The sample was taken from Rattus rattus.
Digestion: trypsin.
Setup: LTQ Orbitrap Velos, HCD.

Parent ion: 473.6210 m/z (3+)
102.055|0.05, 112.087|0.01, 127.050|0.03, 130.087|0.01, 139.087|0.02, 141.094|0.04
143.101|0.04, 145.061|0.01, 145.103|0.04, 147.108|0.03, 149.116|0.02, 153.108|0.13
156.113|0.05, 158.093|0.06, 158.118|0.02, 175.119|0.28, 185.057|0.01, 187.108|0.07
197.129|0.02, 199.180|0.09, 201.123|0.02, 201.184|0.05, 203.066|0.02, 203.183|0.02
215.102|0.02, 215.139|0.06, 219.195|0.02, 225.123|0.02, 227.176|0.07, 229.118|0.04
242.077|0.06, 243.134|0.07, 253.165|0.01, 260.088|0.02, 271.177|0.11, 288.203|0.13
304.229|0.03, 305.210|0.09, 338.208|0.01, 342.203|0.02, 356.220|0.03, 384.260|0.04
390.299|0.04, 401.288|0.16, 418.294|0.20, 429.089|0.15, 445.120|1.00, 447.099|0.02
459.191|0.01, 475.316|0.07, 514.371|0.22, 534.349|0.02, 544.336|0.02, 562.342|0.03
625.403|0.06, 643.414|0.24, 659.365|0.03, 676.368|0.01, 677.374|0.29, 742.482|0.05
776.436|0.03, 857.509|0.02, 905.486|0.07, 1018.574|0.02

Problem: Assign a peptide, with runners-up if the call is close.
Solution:
#1 (itraq8)-IGSDVELLLR (confident, 99%)

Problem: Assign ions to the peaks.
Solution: 102.06 immonium E | 112.09 immonium R-NH3 | 127.05 int(GS-H2O) | 145.06 int(GS) | 158.09 y1-NH3 | 175.12 y1 | 185.06 int(SD-H2O) | 187.11 int(DV-CO) | 199.18 int(LL-CO) | 201.12 int(VE-CO) | 203.07 int(SD) | 215.10 int(DV) | 215.14 int(EL-CO) | 225.12 int(EL-H2O) | 227.18 int(LL) | 229.12 int(VE) | 242.08 int(GSD-H2O) | 243.13 int(EL) | 260.09 int(GSD) | 271.18 y2-NH3 | 288.20 y2 | 305.21 tag ion | 338.21 int(ELL-H2O) | 342.20 int(VEL) | 356.22 int(ELL) | 384.26 y3-NH3 | 390.30 a1 | 401.29 y3 | 418.29 b1 | 475.32 b2 | 514.37 y4 | 534.35 a3 | 544.34 b3-H2O | 625.40 y5-H2O | 643.41 y5 | 659.37 b4-H2O | 677.37 b4 | 742.48 y6 | 857.51 y7 | 905.49 b6 | 1018.57 b7

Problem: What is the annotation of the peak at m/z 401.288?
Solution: m/z 401.288 = y3; the last 3 residues (LLR), charge 1+.

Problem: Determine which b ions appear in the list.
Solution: b1, b2, b4, b6 and b7.